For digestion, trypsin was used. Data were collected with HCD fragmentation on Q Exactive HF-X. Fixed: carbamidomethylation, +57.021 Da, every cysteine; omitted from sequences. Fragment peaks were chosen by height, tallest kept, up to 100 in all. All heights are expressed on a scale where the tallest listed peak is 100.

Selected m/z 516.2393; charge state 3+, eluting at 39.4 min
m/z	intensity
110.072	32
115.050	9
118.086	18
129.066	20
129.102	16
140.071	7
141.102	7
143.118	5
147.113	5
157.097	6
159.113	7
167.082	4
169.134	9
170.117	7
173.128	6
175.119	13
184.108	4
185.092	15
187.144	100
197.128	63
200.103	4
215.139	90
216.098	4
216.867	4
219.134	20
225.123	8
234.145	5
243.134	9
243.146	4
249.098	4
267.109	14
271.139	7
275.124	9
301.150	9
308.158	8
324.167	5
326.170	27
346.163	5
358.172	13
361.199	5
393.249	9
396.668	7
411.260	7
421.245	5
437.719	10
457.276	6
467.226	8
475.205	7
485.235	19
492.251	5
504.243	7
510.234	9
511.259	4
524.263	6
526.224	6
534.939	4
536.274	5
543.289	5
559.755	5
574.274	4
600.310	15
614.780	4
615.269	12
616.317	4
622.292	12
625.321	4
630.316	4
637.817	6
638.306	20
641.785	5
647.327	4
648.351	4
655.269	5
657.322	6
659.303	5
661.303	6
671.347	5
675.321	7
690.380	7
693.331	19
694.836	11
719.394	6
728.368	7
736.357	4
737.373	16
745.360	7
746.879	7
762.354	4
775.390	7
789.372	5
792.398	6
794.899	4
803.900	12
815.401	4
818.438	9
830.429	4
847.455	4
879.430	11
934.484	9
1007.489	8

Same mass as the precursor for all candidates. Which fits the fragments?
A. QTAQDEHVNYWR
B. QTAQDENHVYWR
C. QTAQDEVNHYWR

It is A, QTAQDEHVNYWR.

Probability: 0.99
Peaks accounted for: imm. H at 110.072 | y4 at 638.306 | y5 at 737.373 | y1 at 175.119 | y9-17^2 at 615.269 | y6^2 at 437.719 | b3 at 301.150 | precursor-18^3 at 510.234 | b7-18^2 at 396.668 | y3 at 524.263 | b5-18 at 526.224 | y8^2 at 559.755 | y10^2 at 659.303 | b6-18 at 655.269 | y2 at 361.199 | y9-18^2 at 614.780